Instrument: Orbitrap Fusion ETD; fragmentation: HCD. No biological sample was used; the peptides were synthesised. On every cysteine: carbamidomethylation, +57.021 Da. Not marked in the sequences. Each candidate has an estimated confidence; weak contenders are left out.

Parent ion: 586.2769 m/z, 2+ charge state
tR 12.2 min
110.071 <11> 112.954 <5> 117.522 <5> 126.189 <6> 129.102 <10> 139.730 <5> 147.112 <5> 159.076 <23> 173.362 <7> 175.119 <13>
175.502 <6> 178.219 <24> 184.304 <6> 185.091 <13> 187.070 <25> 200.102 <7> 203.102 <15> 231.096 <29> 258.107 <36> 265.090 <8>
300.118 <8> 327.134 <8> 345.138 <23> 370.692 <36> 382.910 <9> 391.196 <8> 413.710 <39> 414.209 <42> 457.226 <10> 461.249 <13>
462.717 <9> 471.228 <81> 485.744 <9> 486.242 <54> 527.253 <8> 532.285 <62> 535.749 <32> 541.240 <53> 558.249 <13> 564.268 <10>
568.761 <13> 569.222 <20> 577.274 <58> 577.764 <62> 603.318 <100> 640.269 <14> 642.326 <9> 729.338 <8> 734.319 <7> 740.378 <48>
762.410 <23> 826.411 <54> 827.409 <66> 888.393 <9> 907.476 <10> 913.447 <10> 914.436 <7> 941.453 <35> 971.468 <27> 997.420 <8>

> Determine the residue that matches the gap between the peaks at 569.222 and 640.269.
With a residue mass of 71.037, alanine (A) matches the gap of 71.047.

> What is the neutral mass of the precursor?
Result 1170.539 Da; calc: (m/z − 1.00728) × 2.

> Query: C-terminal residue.
Residue: arginine (R).

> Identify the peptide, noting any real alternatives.
TENSHAAQSAR
Conf.: 99%

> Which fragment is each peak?
110.071  imm(H)
159.076  SA internal
175.119  y1
200.102  AQ internal
203.102  a2
231.096  b2
327.134  b3-18
345.138  b3
370.692  y7(2+)
414.209  y8(2+)
461.249  y4
462.717  y9-17(2+)
471.228  y9(2+)
532.285  y5
535.749  y10(2+)
541.240  a5
569.222  b5
577.274  precursor-18(2+)
577.764  precursor-17(2+)
603.318  y6
640.269  b6
740.378  y7
827.409  y8
941.453  y9
997.420  b10

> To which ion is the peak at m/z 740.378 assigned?
That's y7 at m/z 740.378, in other words the last 7 residues (HAAQSAR), charge 1+.